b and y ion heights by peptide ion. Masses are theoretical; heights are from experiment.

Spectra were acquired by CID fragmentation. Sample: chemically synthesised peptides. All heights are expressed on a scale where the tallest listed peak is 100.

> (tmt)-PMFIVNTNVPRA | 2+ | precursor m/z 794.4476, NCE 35
<peaks>
327.223(4) <b1>
329.188(8) <y6^2>
343.209(32) <y3>
442.277(12) <y4>
458.263(56) <b2>
492.285(4) <y9^2>
556.320(8) <y5>
605.332(100) <b3>
631.340(4) <y11^2>
657.368(44) <y6>
718.416(96) <b4>
749.924(48) <b11^2>
771.411(76) <y7>
817.484(48) <b5>
870.479(80) <y8>
931.527(32) <b6>
983.563(68) <y9>
1032.575(12) <b7>
1130.632(64) <y10>
1146.618(40) <b8>
1245.686(72) <b9>
1261.672(24) <y11>
</peaks>

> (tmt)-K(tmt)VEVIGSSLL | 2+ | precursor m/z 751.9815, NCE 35
<peaks>
514.349(38) <b5^2>
542.860(24) <b6^2>
586.376(27) <b7^2>
587.428(22) <b1>
589.356(3) <y6>
629.892(100) <b8^2>
686.497(41) <b2>
688.424(1) <y7>
815.539(9) <b3>
914.608(15) <b4>
1027.692(16) <b5>
1084.713(5) <b6>
1171.745(3) <b7>
1258.777(2) <b8>
</peaks>

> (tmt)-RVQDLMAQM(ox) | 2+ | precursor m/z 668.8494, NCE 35
<peaks>
365.149(25) <y3>
486.779(12) <b6^2>
522.297(12) <b7^2>
586.326(100) <b8^2>
609.273(25) <y5>
613.398(12) <b3>
728.425(62) <b4>
841.509(12) <b5>
972.550(25) <b6>
1043.587(25) <b7>
1171.646(12) <b8>
</peaks>

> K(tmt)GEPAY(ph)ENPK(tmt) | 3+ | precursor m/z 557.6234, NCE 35
<peaks>
237.168(14) <y2^2>
272.668(1) <b3^2>
294.189(3) <y3^2>
321.195(2) <b4^2>
356.713(3) <b5^2>
376.276(19) <y1>
415.287(4) <b2>
473.328(95) <y2>
478.228(40) <b6^2>
480.225(8) <y5^2>
515.744(9) <y6^2>
542.749(59) <b7^2>
544.329(26) <b3>
564.270(10) <y7^2>
587.371(13) <y3>
599.771(100) <b8^2>
628.792(2) <y8^2>
641.382(4) <b4>
648.297(4) <b9^2>
657.302(3) <y9^2>
712.419(7) <b5>
716.414(18) <y4>
955.449(4) <b6>
959.444(8) <y5>
1030.481(2) <y6>
1084.491(2) <b7>
1198.534(1) <b8>
</peaks>

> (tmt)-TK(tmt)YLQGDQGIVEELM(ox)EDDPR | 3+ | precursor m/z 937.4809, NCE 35
<peaks>
272.172(10) <y2>
387.199(2) <y3>
546.845(3) <b5^2>
632.869(16) <b7^2>
688.476(3) <b2>
696.898(5) <b8^2>
725.409(10) <b9^2>
773.856(3) <y13^2>
778.304(3) <y6>
781.951(13) <b10^2>
831.485(40) <b11^2>
851.539(3) <b3>
859.881(3) <y15^2>
891.388(5) <y7>
896.006(11) <b12^2>
960.528(6) <b13^2>
964.623(2) <b4>
1017.070(6) <b14^2>
1020.430(2) <y8>
1090.587(3) <b15^2>
1092.682(3) <b5>
1149.473(5) <y9>
1155.109(2) <b16^2>
1212.622(8) <b17^2>
1248.541(5) <y10>
1264.730(5) <b7>
1270.135(100) <b18^2>
1318.662(3) <b19^2>
1546.705(2) <y13>
1718.754(3) <y15>
</peaks>

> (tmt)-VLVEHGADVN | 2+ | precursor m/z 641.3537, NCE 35
<peaks>
329.239(1) <b1>
404.250(9) <b5^2>
432.761(14) <b6^2>
442.323(2) <b2>
468.279(15) <b7^2>
475.215(2) <y5>
525.793(100) <b8^2>
541.391(5) <b3>
575.327(88) <b9^2>
612.274(4) <y6>
670.434(11) <b4>
741.316(1) <y7>
807.493(11) <b5>
864.514(2) <b6>
935.551(2) <b7>
953.469(1) <y9>
1050.578(1) <b8>
</peaks>

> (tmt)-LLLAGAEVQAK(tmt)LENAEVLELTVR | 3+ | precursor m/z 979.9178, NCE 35
<peaks>
343.254(24) <b1>
375.235(4) <y3>
456.338(35) <b2>
488.319(22) <y4>
569.422(38) <b3>
617.362(7) <y5>
640.460(32) <b4>
693.385(3) <y12^2>
697.481(15) <b5>
730.446(12) <y6>
768.518(17) <b6>
776.995(47) <b11^2>
829.514(24) <y7>
833.537(31) <b12^2>
872.014(20) <y13^2>
897.561(61) <b7>
907.533(35) <y14^2>
955.080(31) <b14^2>
958.557(96) <y8>
971.562(4) <y15^2>
990.598(13) <b15^2>
996.629(13) <b8>
1021.096(25) <y16^2>
1029.594(13) <y9>
1055.120(51) <b16^2>
1085.618(14) <y17^2>
1104.654(40) <b17^2>
1121.136(14) <y18^2>
1124.688(14) <b9>
1143.637(31) <y10>
1149.647(94) <y19^2>
1161.196(24) <b18^2>
1185.166(100) <y20^2>
1195.725(12) <b10>
1225.717(49) <b19^2>
1241.708(37) <y21^2>
1272.679(22) <y11>
1282.259(8) <b20^2>
1298.250(46) <y22^2>
1332.783(19) <b21^2>
1382.317(20) <b22^2>
1385.763(25) <y12>
1552.983(2) <b11>
1666.067(2) <b12>
1743.021(5) <y13>
1814.058(4) <y14>
1942.117(1) <y15>
</peaks>

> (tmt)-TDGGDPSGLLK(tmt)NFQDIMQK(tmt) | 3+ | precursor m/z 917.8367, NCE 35
<peaks>
331.218(1) <b1>
376.276(5) <y1>
446.245(11) <b2>
504.334(4) <y2>
560.288(3) <b4>
626.831(1) <y8^2>
635.375(5) <y3>
675.315(58) <b5>
748.459(16) <y4>
750.427(9) <b11^2>
805.460(5) <y9^2>
807.449(3) <b12^2>
859.399(1) <b7>
862.003(5) <y10^2>
863.486(5) <y5>
880.983(5) <b13^2>
945.012(4) <b14^2>
947.055(3) <y12^2>
991.544(3) <y6>
1002.526(25) <b15^2>
1029.505(4) <b9>
1039.098(100) <y14^2>
1059.068(5) <b16^2>
1096.611(3) <y15^2>
1124.588(4) <b17^2>
1138.613(4) <y7>
1153.633(19) <y17^2>
1188.617(4) <b18^2>
1211.146(4) <y18^2>
1252.656(5) <y8>
</peaks>

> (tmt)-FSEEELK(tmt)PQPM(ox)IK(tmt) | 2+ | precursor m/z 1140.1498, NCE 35
<peaks>
376.276(8) <y1>
377.239(1) <b1>
464.271(2) <b2>
489.360(2) <y2>
593.313(5) <b3>
658.412(2) <y7^2>
661.374(2) <b7^2>
714.954(2) <y8^2>
722.356(6) <b4>
733.448(16) <y4>
773.930(3) <b9^2>
779.476(3) <y9^2>
822.456(2) <b10^2>
843.997(5) <y10^2>
851.398(11) <b5>
861.507(2) <y5>
895.974(12) <b11^2>
908.518(1) <y11^2>
952.034(4) <y12^2>
952.516(11) <b12^2>
958.559(59) <y6>
964.482(12) <b6>
1315.817(8) <y7>
1321.740(100) <b7>
1418.793(3) <b8>
1428.901(7) <y8>
1546.852(27) <b9>
1557.944(5) <y9>
1686.986(3) <y10>
1790.940(3) <b11>
1816.029(1) <y11>
1903.061(2) <y12>
1904.024(10) <b12>
</peaks>

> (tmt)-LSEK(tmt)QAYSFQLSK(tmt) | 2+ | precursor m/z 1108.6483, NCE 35
<peaks>
343.254(6) <b1>
376.276(18) <y1>
430.286(6) <b2>
463.308(50) <y2>
558.345(8) <b6^2>
559.329(24) <b3>
576.392(31) <y3>
639.877(3) <b7^2>
650.859(3) <y9^2>
683.393(12) <b8^2>
704.450(20) <y4>
756.927(11) <b9^2>
820.956(35) <b10^2>
829.488(91) <y10^2>
851.519(31) <y5>
877.498(12) <b11^2>
894.009(14) <y11^2>
916.587(37) <b4>
921.014(17) <b12^2>
937.525(100) <y12^2>
938.551(88) <y6>
1044.645(95) <b5>
1101.614(10) <y7>
1115.682(19) <b6>
1172.651(42) <y8>
1278.746(50) <b7>
1300.710(27) <y9>
1365.778(19) <b8>
1512.846(17) <b9>
1640.905(36) <b10>
1657.968(14) <y10>
1753.989(30) <b11>
1787.010(3) <y11>
1841.021(12) <b12>
1874.042(18) <y12>
</peaks>

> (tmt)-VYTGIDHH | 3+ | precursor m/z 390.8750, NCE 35
<peaks>
147.071(3) <y2^2>
156.077(26) <y1>
204.585(6) <y3^2>
261.127(24) <y4^2>
289.638(73) <y5^2>
293.136(22) <y2>
329.239(29) <b1>
340.162(26) <y6^2>
408.163(98) <y3>
421.693(2) <y7^2>
492.302(89) <b2>
508.274(14) <b7^2>
521.247(36) <y4>
578.268(79) <y5>
593.350(34) <b3>
650.371(100) <b4>
679.316(5) <y6>
763.455(3) <b5>
878.482(4) <b6>
</peaks>

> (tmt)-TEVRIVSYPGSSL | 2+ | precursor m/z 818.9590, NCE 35
<peaks>
331.218(4) <b1>
460.240(73) <y5>
464.295(5) <b6^2>
507.811(9) <b7^2>
559.329(5) <b3>
589.343(23) <b8^2>
623.304(12) <y6>
637.869(17) <b9^2>
666.380(16) <b10^2>
710.336(29) <y7>
715.430(8) <b4>
753.412(26) <b12^2>
828.514(5) <b5>
927.582(20) <b6>
1014.615(16) <b7>
1078.589(6) <y10>
1177.678(100) <b8>
1306.700(8) <y12>
1331.752(5) <b10>
1418.784(3) <b11>
</peaks>

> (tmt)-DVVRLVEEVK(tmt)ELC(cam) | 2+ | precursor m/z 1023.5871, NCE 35
<peaks>
543.334(2) <b3>
699.435(5) <b4>
752.424(2) <y10^2>
801.958(1) <y11^2>
812.519(1) <b5>
813.503(15) <b10^2>
878.024(100) <b11^2>
911.588(6) <b6>
934.567(23) <b12^2>
1006.544(3) <y6>
1040.630(21) <b7>
1135.587(8) <y7>
1169.673(20) <b8>
1234.655(6) <y8>
1268.741(8) <b9>
1347.739(9) <y9>
1503.840(1) <y10>
1701.977(2) <y12>
</peaks>